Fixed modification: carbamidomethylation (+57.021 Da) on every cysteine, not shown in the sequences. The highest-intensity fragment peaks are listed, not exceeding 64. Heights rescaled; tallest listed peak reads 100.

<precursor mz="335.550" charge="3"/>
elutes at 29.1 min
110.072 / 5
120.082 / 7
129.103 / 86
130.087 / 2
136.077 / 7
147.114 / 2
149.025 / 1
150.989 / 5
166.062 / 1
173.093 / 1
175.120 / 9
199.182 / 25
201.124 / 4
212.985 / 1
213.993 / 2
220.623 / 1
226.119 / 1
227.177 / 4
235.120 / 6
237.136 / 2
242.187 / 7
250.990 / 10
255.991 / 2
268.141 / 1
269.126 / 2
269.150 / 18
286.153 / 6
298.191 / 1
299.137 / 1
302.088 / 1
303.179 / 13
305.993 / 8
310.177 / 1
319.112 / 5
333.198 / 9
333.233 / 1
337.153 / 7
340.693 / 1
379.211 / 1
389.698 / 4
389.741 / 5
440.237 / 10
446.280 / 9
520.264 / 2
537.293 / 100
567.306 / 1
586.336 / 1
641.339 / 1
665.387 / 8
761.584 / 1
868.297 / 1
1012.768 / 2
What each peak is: [(110.072, "immonium H"), (175.120, "y1+"), (199.182, "a2+"), (220.623, "y3++"), (227.177, "b2+"), (235.120, "internal PH"), (242.187, "internal LK"), (269.150, "y4++"), (286.153, "y2-NH3+"), (303.179, "y2+"), (333.198, "y5++"), (389.741, "y6++"), (440.237, "y3+"), (446.280, "y7++"), (520.264, "y4-NH3+"), (537.293, "y4+"), (665.387, "y5+")]
Rank 1: LLLKPHQR
Confidence: 0.90
Competing matches: none in contention
Modifications: none | Formula: C46H81N15O10 | Theoretical neutral mass: 1003.6291 Da | Share of listed intensity explained: 57% | Cleavages seen: 7 of 7 | Measured neutral mass: 1003.628 Da | Stretches of unproven order: none

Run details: The specimen is from Homo sapiens. MS/MS fragmentation: HCD.